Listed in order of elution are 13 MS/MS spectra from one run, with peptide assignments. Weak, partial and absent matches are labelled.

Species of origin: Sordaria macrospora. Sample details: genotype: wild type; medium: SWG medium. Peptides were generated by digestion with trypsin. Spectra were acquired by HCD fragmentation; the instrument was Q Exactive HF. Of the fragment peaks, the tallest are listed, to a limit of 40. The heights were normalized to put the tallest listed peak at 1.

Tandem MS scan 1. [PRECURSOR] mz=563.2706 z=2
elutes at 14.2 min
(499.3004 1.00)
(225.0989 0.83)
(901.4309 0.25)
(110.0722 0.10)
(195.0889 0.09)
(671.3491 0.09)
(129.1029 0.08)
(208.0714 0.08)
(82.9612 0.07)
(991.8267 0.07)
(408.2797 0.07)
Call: SHTEGDPNLR
Match confidence: 0.90
Other contenders: n/a
Peak identities:
499.3004,y(4)
671.3491,y(6)
901.4309,y(8)
225.0989,b(2)
110.0722,immonium H

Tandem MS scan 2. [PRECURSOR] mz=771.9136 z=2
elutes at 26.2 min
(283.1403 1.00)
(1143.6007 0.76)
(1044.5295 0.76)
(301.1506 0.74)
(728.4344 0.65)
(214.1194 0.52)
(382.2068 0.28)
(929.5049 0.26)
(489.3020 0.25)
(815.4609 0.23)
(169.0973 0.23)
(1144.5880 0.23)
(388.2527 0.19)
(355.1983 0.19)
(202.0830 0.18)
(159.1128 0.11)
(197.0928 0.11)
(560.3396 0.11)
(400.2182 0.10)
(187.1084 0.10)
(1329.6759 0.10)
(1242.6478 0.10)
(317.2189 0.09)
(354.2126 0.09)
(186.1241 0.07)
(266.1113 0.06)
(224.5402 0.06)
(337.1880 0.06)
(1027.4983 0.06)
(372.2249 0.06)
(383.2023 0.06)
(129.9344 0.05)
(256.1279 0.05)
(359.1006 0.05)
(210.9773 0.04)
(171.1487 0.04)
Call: VNSVVDNSPAATAGLK
Match confidence: 0.99
Other contenders: n/a
Peak identities:
317.2189,y(3)
388.2527,y(4)
489.3020,y(5)
560.3396,y(6)
728.4344,y(8)
815.4609,y(9)
929.5049,y(10)
1044.5295,y(11)
1143.6007,y(12)
214.1194,b(2)
301.1506,b(3)
400.2182,b(4)
1027.4983,y(11)-NH3
197.0928,b(2)-NH3
283.1403,b(3)-H2O
382.2068,b(4)-H2O
186.1241,a(2)
372.2249,a(4)
159.1128,internal SV-CO
169.0973,internal PA
187.1084,internal SV
202.0830,internal NS
256.1279,internal SPA

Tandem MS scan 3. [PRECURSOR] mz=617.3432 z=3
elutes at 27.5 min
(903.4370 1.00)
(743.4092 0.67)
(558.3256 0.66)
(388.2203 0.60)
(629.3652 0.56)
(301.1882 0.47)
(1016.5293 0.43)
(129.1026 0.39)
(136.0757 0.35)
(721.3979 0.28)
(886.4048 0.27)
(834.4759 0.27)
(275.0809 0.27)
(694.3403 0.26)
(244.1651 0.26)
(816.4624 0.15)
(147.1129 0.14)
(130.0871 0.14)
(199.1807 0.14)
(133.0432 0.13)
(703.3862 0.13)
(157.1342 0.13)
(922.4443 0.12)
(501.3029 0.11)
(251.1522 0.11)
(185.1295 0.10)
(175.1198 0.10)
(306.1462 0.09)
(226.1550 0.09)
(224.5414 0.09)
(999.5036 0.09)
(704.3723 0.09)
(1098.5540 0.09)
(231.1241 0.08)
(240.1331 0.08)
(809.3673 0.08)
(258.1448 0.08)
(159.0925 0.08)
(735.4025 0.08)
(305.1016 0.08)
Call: EKHLNVLIC[+57.0215]NAGISGPK
Match confidence: 0.90
Other contenders: n/a
Peak identities:
147.1129,y(1)
244.1651,y(2)
301.1882,y(3)
388.2203,y(4)
501.3029,y(5)
251.1522,y(5)^2
558.3256,y(6)
629.3652,y(7)
743.4092,y(8)
903.4370,y(9)
1016.5293,y(10)
258.1448,b(2)
721.3979,b(6)
834.4759,b(7)
129.1026,y(1)-H2O
130.0871,y(1)-NH3
226.1550,y(2)-H2O
886.4048,y(9)-NH3
999.5036,y(10)-NH3
240.1331,b(2)-H2O
703.3862,b(6)-H2O
704.3723,b(6)-NH3
816.4624,b(7)-H2O
275.0809,internal C[+57.0215]N
133.0432,immonium C(cam)

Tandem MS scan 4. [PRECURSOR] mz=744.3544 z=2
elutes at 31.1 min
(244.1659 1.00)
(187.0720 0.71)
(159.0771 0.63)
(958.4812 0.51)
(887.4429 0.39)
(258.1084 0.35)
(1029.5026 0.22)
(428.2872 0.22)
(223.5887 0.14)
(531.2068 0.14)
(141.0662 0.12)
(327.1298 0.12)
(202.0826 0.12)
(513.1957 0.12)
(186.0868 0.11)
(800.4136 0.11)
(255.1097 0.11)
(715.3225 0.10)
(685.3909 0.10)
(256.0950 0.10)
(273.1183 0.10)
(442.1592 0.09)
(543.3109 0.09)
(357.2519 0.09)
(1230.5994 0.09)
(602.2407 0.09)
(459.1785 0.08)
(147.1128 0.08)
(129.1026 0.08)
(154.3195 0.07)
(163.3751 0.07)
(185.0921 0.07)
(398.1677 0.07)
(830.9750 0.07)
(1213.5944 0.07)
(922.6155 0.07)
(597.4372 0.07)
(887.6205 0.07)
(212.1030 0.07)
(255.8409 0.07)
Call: DAANSAASDAADALPK
Match confidence: 0.95
Other contenders: n/a
Peak identities:
147.1128,y(1)
244.1659,y(2)
357.2519,y(3)
428.2872,y(4)
543.3109,y(5)
685.3909,y(7)
800.4136,y(8)
887.4429,y(9)
958.4812,y(10)
1029.5026,y(11)
1230.5994,y(13)
187.0720,b(2)
258.1084,b(3)
459.1785,b(5)
129.1026,y(1)-H2O
442.1592,b(5)-NH3
513.1957,b(6)-NH3
159.0771,a(2)
186.0868,internal AN
202.0826,internal NS
255.1097,internal ANS-H2O
273.1183,internal ANS

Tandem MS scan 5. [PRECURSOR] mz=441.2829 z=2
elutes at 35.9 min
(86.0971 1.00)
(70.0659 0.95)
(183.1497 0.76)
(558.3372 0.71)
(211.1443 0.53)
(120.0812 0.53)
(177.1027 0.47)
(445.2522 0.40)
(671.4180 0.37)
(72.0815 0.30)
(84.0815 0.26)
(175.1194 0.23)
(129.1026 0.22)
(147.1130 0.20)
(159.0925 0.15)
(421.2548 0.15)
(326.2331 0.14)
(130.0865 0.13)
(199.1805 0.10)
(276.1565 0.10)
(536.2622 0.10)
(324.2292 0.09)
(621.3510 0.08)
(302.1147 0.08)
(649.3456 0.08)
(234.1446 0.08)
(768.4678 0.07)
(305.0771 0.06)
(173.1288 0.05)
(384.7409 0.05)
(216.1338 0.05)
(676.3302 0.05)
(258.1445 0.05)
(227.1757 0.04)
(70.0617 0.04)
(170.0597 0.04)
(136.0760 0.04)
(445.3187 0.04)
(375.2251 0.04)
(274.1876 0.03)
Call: LPIIGNVR
Match confidence: 0.99
Other contenders: n/a
Peak identities:
175.1194,y(1)
274.1876,y(2)
445.2522,y(4)
558.3372,y(5)
671.4180,y(6)
768.4678,y(7)
384.7409,y(7)^2
211.1443,b(2)
324.2292,b(3)
183.1497,a(2)
199.1805,internal II-CO
227.1757,internal II
70.0659,immonium P
72.0815,immonium V
86.0971,immonium L/I

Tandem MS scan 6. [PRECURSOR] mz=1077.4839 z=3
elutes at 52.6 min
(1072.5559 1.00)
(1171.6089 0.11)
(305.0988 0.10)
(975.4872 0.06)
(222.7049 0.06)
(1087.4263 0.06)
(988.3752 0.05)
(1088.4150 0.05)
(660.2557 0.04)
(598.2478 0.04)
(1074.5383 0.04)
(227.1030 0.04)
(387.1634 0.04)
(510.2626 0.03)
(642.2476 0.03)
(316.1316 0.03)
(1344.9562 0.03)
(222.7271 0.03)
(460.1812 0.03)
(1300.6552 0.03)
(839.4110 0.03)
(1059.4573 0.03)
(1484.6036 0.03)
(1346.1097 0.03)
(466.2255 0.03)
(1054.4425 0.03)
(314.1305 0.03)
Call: GSEWEAPESVPDQAADM[+15.9949]NEVPPESVVETSK
Match confidence: 0.60
Other contenders: n/a
Peak identities:
975.4872,y(9)
1072.5559,y(10)
1171.6089,y(11)
1300.6552,y(12)
460.1812,b(4)
660.2557,b(6)
642.2476,b(6)-H2O
1054.4425,b(10)-H2O
227.1030,internal PE
314.1305,internal PES
387.1634,internal WEA

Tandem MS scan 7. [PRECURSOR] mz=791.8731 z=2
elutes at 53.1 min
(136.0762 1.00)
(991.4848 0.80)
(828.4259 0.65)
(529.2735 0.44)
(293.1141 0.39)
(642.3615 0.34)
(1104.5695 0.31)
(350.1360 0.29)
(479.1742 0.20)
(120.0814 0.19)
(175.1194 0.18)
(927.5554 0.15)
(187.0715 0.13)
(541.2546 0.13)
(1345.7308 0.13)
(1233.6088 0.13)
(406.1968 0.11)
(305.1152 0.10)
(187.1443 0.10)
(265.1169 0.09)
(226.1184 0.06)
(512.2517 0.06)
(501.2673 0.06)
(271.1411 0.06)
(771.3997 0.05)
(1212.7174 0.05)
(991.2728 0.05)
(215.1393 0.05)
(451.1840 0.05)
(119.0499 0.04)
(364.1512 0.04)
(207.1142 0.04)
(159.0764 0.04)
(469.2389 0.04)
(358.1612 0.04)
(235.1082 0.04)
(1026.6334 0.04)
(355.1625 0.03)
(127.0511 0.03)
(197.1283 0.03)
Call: DAYELYGELPGAER
Match confidence: 0.99
Other contenders: n/a
Peak identities:
175.1194,y(1)
529.2735,y(5)
642.3615,y(6)
771.3997,y(7)
828.4259,y(8)
991.4848,y(9)
1104.5695,y(10)
1233.6088,y(11)
187.0715,b(2)
350.1360,b(3)
479.1742,b(4)
512.2517,y(5)-NH3
406.1968,y(8)-NH3^2
159.0764,a(2)
451.1840,a(4)
207.1142,internal AY-CO
226.1184,internal PGA
235.1082,internal AY
265.1169,internal YE-CO
293.1141,internal YE
355.1625,internal PGAE
364.1512,internal AYE
136.0762,immonium Y

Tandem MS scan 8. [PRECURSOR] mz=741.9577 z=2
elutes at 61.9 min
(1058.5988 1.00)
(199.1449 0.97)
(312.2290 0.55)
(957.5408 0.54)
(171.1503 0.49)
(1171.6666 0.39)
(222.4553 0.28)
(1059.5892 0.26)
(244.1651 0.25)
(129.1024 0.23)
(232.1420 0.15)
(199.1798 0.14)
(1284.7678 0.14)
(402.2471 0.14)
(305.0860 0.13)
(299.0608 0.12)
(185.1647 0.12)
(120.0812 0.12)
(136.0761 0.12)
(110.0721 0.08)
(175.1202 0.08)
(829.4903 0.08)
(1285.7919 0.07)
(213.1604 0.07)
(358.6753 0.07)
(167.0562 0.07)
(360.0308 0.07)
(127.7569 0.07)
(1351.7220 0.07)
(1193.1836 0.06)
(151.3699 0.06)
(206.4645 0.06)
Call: VVIITGANSILGIGR
Match confidence: 0.99
Other contenders: n/a
Peak identities:
175.1202,y(1)
232.1420,y(2)
402.2471,y(4)
829.4903,y(8)
1058.5988,y(11)
1284.7678,y(13)
199.1449,b(2)
312.2290,b(3)
171.1503,a(2)
185.1647,internal VI-CO
213.1604,internal VI

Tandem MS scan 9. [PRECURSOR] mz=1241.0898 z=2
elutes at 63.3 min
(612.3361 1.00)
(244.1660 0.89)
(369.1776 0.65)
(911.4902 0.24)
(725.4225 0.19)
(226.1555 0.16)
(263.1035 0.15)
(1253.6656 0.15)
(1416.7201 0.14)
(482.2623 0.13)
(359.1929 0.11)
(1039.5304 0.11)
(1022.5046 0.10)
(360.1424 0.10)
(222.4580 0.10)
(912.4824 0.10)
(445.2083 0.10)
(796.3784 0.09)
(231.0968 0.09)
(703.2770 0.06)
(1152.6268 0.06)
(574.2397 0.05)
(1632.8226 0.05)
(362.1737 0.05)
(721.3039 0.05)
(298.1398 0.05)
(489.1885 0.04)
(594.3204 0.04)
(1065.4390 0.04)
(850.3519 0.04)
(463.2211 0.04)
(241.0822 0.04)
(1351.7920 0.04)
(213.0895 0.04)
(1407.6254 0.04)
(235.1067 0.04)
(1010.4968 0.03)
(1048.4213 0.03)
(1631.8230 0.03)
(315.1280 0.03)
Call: FDVTEEENTYTLQGELPGVDPK
Match confidence: 0.99
Other contenders: n/a
Peak identities:
244.1660,y(2)
359.1929,y(3)
612.3361,y(6)
725.4225,y(7)
911.4902,y(9)
1039.5304,y(10)
1152.6268,y(11)
1253.6656,y(12)
1416.7201,y(13)
1631.8230,y(15)
263.1035,b(2)
362.1737,b(3)
463.2211,b(4)
721.3039,b(6)
850.3519,b(7)
1065.4390,b(9)
226.1555,y(2)-H2O
594.3204,y(6)-H2O
1022.5046,y(10)-NH3
445.2083,b(4)-H2O
574.2397,b(5)-H2O
1048.4213,b(9)-NH3
235.1067,a(2)
213.0895,internal DP
231.0968,internal TE
315.1280,internal QGE
360.1424,internal TEE
369.1776,internal PGVD
1632.8226,y(15) isotope

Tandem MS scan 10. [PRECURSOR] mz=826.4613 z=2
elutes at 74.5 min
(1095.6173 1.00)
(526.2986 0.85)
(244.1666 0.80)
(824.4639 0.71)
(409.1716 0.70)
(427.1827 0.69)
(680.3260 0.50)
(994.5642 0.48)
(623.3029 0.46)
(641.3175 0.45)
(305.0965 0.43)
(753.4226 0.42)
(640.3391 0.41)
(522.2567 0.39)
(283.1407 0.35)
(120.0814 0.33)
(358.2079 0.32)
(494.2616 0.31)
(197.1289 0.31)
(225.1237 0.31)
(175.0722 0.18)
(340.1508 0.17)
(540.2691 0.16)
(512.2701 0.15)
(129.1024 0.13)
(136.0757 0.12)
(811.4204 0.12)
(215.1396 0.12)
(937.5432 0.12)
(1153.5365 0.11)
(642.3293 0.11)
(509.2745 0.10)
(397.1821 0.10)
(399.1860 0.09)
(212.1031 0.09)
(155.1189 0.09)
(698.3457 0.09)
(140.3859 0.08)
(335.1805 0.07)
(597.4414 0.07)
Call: QIDSITGLALNPANPK
Match confidence: 0.90
Other contenders: n/a
Peak identities:
244.1666,y(2)
358.2079,y(3)
526.2986,y(5)
640.3391,y(6)
753.4226,y(7)
824.4639,y(8)
937.5432,y(9)
994.5642,y(10)
1095.6173,y(11)
129.1024,y(1)-H2O
509.2745,y(5)-NH3
225.1237,b(2)-NH3
340.1508,b(3)-NH3
427.1827,b(4)-NH3
540.2691,b(5)-NH3
641.3175,b(6)-NH3
811.4204,b(8)-NH3
197.1289,internal IT-H2O
212.1031,internal NP
215.1396,internal IT
283.1407,internal NPA
397.1821,internal NPAN

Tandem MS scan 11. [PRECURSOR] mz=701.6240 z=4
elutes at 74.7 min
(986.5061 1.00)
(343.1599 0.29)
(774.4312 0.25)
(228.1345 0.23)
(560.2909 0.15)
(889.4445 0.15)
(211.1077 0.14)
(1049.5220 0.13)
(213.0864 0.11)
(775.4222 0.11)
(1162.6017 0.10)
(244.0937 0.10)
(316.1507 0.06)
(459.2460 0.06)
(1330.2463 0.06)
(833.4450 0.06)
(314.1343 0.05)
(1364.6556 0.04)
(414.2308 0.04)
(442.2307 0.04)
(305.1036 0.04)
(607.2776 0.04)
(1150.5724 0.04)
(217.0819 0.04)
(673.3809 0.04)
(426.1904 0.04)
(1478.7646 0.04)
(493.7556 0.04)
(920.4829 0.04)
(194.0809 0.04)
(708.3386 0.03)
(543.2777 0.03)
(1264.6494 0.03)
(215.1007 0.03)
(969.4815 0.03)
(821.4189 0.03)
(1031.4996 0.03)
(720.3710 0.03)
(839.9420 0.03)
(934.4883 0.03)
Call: VQDVTPETAHALLSELIPDTLTFHR
Match confidence: 0.90
Other contenders: n/a
Peak identities:
459.2460,y(3)
560.2909,y(4)
673.3809,y(5)
774.4312,y(6)
889.4445,y(7)
986.5061,y(8)
493.7556,y(8)^2
228.1345,b(2)
343.1599,b(3)
442.2307,b(4)
543.2777,b(5)
969.4815,y(8)-NH3
211.1077,b(2)-NH3
213.0864,internal PD
215.1007,internal DV
217.0819,internal SE
244.0937,internal QD
314.1343,internal PDT
316.1507,internal DVT

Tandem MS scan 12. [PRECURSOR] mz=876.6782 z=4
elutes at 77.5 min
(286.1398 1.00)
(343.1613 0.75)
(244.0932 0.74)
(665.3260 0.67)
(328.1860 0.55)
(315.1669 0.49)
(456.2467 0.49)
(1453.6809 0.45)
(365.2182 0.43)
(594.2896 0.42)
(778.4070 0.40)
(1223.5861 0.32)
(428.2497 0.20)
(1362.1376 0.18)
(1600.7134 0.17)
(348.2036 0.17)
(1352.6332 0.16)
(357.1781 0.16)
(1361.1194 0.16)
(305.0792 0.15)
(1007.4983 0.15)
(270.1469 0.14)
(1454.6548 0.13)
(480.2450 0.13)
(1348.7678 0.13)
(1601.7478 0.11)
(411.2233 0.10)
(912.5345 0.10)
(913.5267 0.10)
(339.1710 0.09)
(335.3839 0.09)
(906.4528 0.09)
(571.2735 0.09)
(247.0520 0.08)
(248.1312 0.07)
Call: DIGADVIVPLHFESWSHFTESETQLANDFAK
Match confidence: 0.90
Other contenders: n/a
Peak identities:
365.2182,y(3)
480.2450,y(4)
594.2896,y(5)
665.3260,y(6)
778.4070,y(7)
1223.5861,y(11)
1352.6332,y(12)
1453.6809,y(13)
1361.1194,y(23)^2
286.1398,b(3)
357.1781,b(4)
571.2735,b(6)
339.1710,b(4)-H2O
244.0932,internal GAD
328.1860,internal DVI
343.1613,internal GADV
348.2036,internal PLH

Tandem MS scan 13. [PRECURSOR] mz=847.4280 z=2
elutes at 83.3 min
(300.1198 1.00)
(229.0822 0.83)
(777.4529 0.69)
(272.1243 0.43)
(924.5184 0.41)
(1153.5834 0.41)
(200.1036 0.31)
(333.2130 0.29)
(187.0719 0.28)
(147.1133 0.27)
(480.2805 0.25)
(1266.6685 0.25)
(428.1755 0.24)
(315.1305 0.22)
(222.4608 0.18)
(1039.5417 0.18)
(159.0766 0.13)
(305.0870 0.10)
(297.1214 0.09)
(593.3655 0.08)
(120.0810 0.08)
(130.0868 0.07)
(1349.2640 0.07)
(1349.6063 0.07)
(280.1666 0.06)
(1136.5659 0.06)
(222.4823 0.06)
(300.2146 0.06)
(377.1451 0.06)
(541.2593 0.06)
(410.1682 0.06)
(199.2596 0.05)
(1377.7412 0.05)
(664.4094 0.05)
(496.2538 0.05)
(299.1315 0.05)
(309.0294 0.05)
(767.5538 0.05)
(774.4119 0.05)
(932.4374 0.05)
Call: [+42.0106]-ADAQLNDFPSLFSVK
Match confidence: 0.99
Other contenders: n/a
Peak identities:
147.1133,y(1)
333.2130,y(3)
480.2805,y(4)
593.3655,y(5)
777.4529,y(7)
924.5184,y(8)
1039.5417,y(9)
1153.5834,y(10)
1266.6685,y(11)
229.0822,b(2)
300.1198,b(3)
428.1755,b(4)
541.2593,b(5)
130.0868,y(1)-NH3
1136.5659,y(10)-NH3
410.1682,b(4)-H2O
272.1243,a(3)
159.0766,internal DA-CO
187.0719,internal DA
200.1036,internal AQ
315.1305,internal DAQ
377.1451,internal NDF
120.0810,immonium F